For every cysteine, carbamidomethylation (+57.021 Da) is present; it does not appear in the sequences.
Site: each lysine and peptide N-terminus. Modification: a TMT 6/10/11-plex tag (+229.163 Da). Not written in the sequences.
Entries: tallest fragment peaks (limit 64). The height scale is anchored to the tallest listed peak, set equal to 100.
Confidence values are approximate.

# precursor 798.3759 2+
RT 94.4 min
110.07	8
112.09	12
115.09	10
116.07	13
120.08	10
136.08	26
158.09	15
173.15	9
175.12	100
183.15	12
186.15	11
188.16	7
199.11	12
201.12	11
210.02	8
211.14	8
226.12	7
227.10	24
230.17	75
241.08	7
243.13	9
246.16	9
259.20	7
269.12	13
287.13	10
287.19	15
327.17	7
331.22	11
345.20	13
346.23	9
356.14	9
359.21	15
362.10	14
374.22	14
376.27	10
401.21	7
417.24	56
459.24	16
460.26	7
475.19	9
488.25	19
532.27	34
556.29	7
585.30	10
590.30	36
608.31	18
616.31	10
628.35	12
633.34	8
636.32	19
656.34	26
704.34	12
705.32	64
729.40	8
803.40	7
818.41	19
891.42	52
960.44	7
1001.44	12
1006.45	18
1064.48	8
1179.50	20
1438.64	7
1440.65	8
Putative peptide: GSTDN(+0.98)LMDDIER
Estimated confidence: 99%
Formula: C61[13C]4H107N16[15N]O27S
Precursor error: +1.6 ppm
Bond coverage: 8 of 11
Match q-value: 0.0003
Protein's organism: Homo sapiens
Precursor neutral mass: 1594.737 Da
Ions assigned:
175.12,y1
230.17,whole tag
705.32,b5
417.24,y3
891.42,y7
590.30,b4
532.27,y4
1179.50,b9
818.41,b6
1006.45,y8
158.09,y1-NH3
287.19,b1
362.10,int(MDD)
374.22,b2
112.09,R-NH3 immonium
287.13,y2-NH3
346.23,a2
243.13,int(IE)
475.19,int(DN(+0.98)LM)
1064.48,b8
259.20,a1

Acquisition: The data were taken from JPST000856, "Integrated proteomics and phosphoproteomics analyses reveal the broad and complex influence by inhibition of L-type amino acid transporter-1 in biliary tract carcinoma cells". The sample was obtained from Homo sapiens. Conditions of this sample: strain: HuCCT1; material: biliary tract cancer cells; extract: whole proteome. Protein digestion was performed with trypsin. Data were collected on Q Exactive.